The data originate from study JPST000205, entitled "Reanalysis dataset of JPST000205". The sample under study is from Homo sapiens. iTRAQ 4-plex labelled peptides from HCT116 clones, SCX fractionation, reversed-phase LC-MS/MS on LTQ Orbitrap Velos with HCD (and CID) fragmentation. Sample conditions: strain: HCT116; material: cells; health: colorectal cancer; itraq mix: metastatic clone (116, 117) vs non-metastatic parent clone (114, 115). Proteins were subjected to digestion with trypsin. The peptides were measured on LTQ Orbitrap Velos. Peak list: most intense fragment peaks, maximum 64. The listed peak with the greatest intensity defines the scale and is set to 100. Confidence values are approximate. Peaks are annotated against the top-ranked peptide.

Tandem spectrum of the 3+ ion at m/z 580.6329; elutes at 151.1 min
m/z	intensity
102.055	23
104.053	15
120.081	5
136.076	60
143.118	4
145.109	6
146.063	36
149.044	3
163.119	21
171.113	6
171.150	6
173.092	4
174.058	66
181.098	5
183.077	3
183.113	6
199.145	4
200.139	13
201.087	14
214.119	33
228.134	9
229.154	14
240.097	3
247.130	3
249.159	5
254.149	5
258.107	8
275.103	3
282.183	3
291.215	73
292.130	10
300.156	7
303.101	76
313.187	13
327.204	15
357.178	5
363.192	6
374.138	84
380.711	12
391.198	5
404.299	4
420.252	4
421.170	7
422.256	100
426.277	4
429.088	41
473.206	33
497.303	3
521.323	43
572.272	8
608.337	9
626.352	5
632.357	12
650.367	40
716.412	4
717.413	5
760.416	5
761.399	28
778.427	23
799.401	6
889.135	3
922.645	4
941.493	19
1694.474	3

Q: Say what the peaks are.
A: {"291.215": "y1", "422.256": "y2", "521.323": "y3", "650.367": "y4", "778.427": "y5", "941.493": "y6", "174.058": "b1", "303.101": "b2", "374.138": "b3", "473.206": "b4", "572.272": "b5", "799.401": "b7", "632.357": "y4-H2O", "760.416": "y5-H2O", "761.399": "y5-NH3", "380.711": "y5-H2O 2+", "146.063": "a1", "275.103": "a2", "143.118": "int(AV-CO)", "171.113": "int(AV)", "171.150": "int(VV-CO)", "173.092": "int(EA-CO)", "183.077": "int(EA-H2O)", "199.145": "int(VV)", "200.139": "int(NL-CO)", "201.087": "int(EA)", "214.119": "int(VN)", "228.134": "int(NL)", "240.097": "int(QE-H2O)", "258.107": "int(QE)", "292.130": "int(YQ)", "300.156": "int(EAV)", "313.187": "int(VVN)", "327.204": "int(VNL)", "357.178": "int(QEV)", "391.198": "int(NLY)", "421.170": "int(YQE)", "102.055": "Imm-E", "104.053": "Imm-M", "136.076": "Imm-Y", "145.109": "intact tag"}

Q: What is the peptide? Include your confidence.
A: (ac)-MEAVVNLYQEVMK(itraq4)
Match probability: 99%

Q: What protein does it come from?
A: Very long chain fatty acid elongase 1 (ELOVL1, Q9BW60), residues 1 to 13.

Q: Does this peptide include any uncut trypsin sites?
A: No, none.

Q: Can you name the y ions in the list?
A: y1, y2, y3, y4, y5 and y6.